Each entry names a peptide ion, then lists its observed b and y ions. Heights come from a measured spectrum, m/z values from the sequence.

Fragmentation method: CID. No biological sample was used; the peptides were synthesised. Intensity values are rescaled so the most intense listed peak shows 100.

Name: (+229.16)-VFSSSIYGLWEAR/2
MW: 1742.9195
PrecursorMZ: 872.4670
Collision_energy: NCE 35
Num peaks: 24
246.156 5 y2
329.239 36 b1
375.199 3 y3
476.307 26 b2
561.278 10 y4
563.339 19 b3
650.371 15 b4
674.362 5 y5
708.351 1 y12^2
731.383 27 y6
737.403 36 b5
850.487 38 b6
894.447 38 y7
1007.531 19 y8
1013.551 31 b7
1070.572 36 b8
1094.563 27 y9
1181.595 31 y10
1183.656 47 b9
1268.627 52 y11
1369.735 11 b10
1415.695 100 y12
1498.778 31 b11
1569.815 12 b12

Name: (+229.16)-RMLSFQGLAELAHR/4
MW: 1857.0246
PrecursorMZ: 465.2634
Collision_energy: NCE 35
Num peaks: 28
156.593 1 y2^2
175.119 7 y1
192.111 2 y3^2
248.653 13 y4^2
312.178 15 y2
313.174 7 y5^2
348.693 10 y6^2
359.218 1 b4^2
381.209 1 y10^3
383.215 42 y3
386.271 1 b1
405.235 1 y7^2
432.752 6 b5^2
433.746 4 y8^2
491.594 1 y13^3
496.299 37 y4
497.775 2 y9^2
517.312 2 b2
525.292 100 b7^2
561.978 5 b13^3
571.309 1 y10^2
581.834 85 b8^2
617.352 60 b9^2
625.342 22 y5
681.874 97 b10^2
696.379 16 y6
738.416 14 b11^2
773.934 6 b12^2

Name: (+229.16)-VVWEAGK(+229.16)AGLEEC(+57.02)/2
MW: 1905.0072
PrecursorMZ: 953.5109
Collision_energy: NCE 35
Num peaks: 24
329.239 13 b1
428.307 19 b2
607.239 1 y5
614.386 19 b3
650.395 16 b8^2
678.276 2 y6
678.906 19 b9^2
735.448 25 b10^2
739.861 2 y11^2
743.429 37 b4
799.969 57 b11^2
814.466 18 b5
864.490 100 b12^2
871.488 7 b6
1035.534 5 y7
1092.556 17 y8
1163.593 20 y9
1228.745 8 b7
1292.635 10 y10
1299.782 4 b8
1356.804 2 b9
1469.888 1 b10
1478.715 16 y11
1577.783 11 y12

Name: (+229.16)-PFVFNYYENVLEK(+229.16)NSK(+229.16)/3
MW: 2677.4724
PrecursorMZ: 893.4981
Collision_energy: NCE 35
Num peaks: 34
376.276 18 y1
463.308 15 y2
467.808 45 y4^2
474.291 40 b2
532.329 15 y5^2
573.360 43 b3
577.351 30 y3
588.871 20 y6^2
638.405 15 y7^2
695.427 48 y8^2
720.428 22 b4
834.471 38 b5
841.480 55 y10^2
923.012 18 y11^2
934.609 25 y4
980.033 35 y12^2
997.534 38 b6
1051.572 35 b13^2
1053.567 100 y13^2
1063.651 30 y5
1103.101 32 y14^2
1108.593 27 b14^2
1152.109 18 b15^2
1160.598 22 b7
1176.735 52 y6
1275.804 8 y7
1289.640 18 b8
1389.847 8 y8
1403.683 10 b9
1502.752 10 b10
1518.889 5 y9
1615.836 5 b11
1681.953 5 y10
1744.878 10 b12

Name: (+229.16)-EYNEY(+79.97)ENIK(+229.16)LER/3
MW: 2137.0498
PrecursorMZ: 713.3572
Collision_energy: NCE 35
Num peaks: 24
304.162 3 y2
359.213 9 b1
387.755 7 y4^2
417.246 8 y3
444.297 8 y5^2
501.319 33 y6^2
522.276 7 b2
565.840 4 y7^2
636.319 10 b3
687.355 73 y8^2
751.876 2 y9^2
765.362 19 b4
774.503 5 y4
808.898 6 y10^2
861.413 38 b9^2
887.588 1 y5
890.429 23 y11^2
917.955 17 b10^2
982.476 100 b11^2
1001.630 2 y6
1008.391 5 b5
1137.434 10 b6
1251.477 5 b7
1364.561 4 b8

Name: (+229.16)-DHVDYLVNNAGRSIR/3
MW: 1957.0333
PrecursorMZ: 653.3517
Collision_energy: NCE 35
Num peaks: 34
288.203 1 y2
291.166 1 b3^2
330.201 2 y6^2
345.197 13 b1
348.679 23 b4^2
375.235 2 y3
387.222 1 y7^2
430.211 23 b5^2
444.244 2 y8^2
482.256 9 b2
486.753 13 b6^2
493.778 2 y9^2
536.287 2 b7^2
550.320 2 y10^2
581.324 6 b3
588.358 1 y5
593.309 2 b8^2
631.852 100 y11^2
685.849 1 b10^2
689.365 7 y12^2
696.351 43 b4
714.359 1 b11^2
738.900 9 y13^2
792.410 7 b12^2
807.429 51 y14^2
835.926 8 b13^2
859.415 7 b5
887.481 3 y8
892.468 25 b14^2
972.499 6 b6
986.549 1 y9
1071.567 3 b7
1185.610 1 b8
1262.696 1 y11

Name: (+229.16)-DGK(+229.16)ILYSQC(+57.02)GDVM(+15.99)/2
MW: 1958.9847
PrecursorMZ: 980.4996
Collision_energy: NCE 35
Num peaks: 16
345.197 9 b1
574.858 2 b6^2
597.201 2 y5
682.403 3 b8^2
759.477 3 b3
762.418 5 b9^2
790.929 3 b10^2
812.291 3 y7
848.442 100 b11^2
872.561 6 b4
897.977 56 b12^2
985.645 2 b5
1148.708 8 b6
1235.740 3 b7
1363.799 3 b8
1615.802 6 y12

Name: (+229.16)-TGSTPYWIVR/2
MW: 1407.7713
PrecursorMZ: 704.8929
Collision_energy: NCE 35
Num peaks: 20
274.187 5 y2
331.218 17 b1
387.271 6 y3
388.239 12 b2
417.237 1 y6^2
475.271 24 b3
511.277 2 y8^2
539.788 2 y9^2
573.351 11 y4
576.319 56 b4
673.372 12 b5
736.414 4 y5
833.467 72 y6
836.435 100 b6
934.515 23 y7
1021.547 17 y8
1022.514 83 b7
1078.568 68 y9
1135.599 53 b8
1234.667 45 b9

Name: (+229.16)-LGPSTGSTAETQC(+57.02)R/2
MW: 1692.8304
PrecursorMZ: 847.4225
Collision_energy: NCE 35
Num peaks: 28
335.150 3 y2
343.254 40 b1
400.276 36 b2
433.195 1 y7^2
463.208 5 y3
497.328 2 b3
505.222 2 y9^2
564.256 64 y4
584.361 14 b4
676.299 4 y13^2
685.408 15 b5
693.298 9 y5
742.430 12 b6
764.336 17 y6
829.462 48 b7
865.383 10 y7
930.509 19 b8
952.415 13 y8
1001.547 26 b9
1009.437 38 y9
1110.484 20 y10
1130.589 75 b10
1197.516 9 y11
1231.637 14 b11
1294.569 49 y12
1351.591 100 y13
1359.695 13 b12
1519.726 10 b13

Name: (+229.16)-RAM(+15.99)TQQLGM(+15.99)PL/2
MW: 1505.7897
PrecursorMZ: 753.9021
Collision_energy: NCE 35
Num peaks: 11
229.155 12 y2
481.258 3 b6^2
537.800 12 b7^2
566.311 15 b8^2
639.828 100 b9^2
688.355 9 b10^2
833.450 6 b5
961.509 6 b6
1074.593 9 b7
1131.614 6 b8
1278.650 21 b9

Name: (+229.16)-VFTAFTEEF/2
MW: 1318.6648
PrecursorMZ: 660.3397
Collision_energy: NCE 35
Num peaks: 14
295.129 21 y2
329.239 8 b1
424.171 21 y3
476.307 12 b2
525.219 33 y4
648.392 29 b4
672.288 12 y5
743.325 4 y6
795.460 100 b5
844.372 4 y7
896.508 67 b6
991.441 4 y8
1025.551 71 b7
1154.593 21 b8

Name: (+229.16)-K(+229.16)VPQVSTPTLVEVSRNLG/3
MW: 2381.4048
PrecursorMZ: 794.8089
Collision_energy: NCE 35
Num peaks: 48
230.137 6 y4^2
273.653 2 y5^2
294.218 14 b1^2
303.166 1 y3
343.752 21 b2^2
387.709 1 y7^2
392.278 4 b3^2
437.243 1 y8^2
456.308 90 b4^2
459.267 5 y4
493.785 3 y9^2
505.842 42 b5^2
544.309 3 y10^2
546.299 16 y5
549.358 75 b6^2
587.428 30 b1
592.835 12 y11^2
599.882 63 b7^2
643.359 7 y12^2
645.368 36 y6
648.408 6 b8^2
686.497 41 b2
698.932 41 b9^2
736.409 11 y14^2
755.474 30 b10^2
774.410 61 y7
783.549 10 b3
800.439 1 y15^2
805.008 18 b11^2
848.965 7 y16^2
869.529 39 b12^2
873.479 45 y8
898.499 2 y17^2
911.608 12 b4
919.064 13 b13^2
962.580 8 b14^2
986.563 22 y9
1010.676 14 b5
1040.630 6 b15^2
1087.611 17 y10
1097.708 16 b6
1184.663 100 y11
1198.756 24 b7
1285.711 12 y12
1372.743 23 y13
1396.856 1 b9
1471.812 7 y14
1696.923 10 y16

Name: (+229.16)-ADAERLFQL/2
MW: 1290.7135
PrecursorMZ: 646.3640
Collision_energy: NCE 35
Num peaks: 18
260.160 2 y2
301.207 10 b1
386.711 21 b5^2
407.229 1 y3
416.234 75 b2
443.253 8 b6^2
487.271 14 b3
496.264 3 y8^2
516.787 23 b7^2
580.817 100 b8^2
616.314 28 b4
676.414 24 y5
772.415 4 b5
805.457 4 y6
876.494 81 y7
885.499 2 b6
991.521 18 y8
1032.568 5 b7

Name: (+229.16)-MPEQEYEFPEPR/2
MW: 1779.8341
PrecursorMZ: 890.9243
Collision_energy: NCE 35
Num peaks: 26
272.172 27 y2
361.211 36 b1
387.693 1 y6^2
401.214 1 y3
458.263 4 b2
469.224 5 y7^2
498.267 9 y4
533.746 1 y8^2
587.306 17 b3
645.336 60 y5
662.296 4 y10^2
710.823 4 y11^2
715.365 10 b4
774.378 8 y6
844.407 35 b5
937.441 24 y7
1007.471 11 b6
1066.484 9 y8
1136.513 56 b7
1194.543 13 y9
1283.582 26 b8
1323.585 4 y10
1380.634 2 b9
1420.638 100 y11
1509.677 45 b10
1606.730 3 b11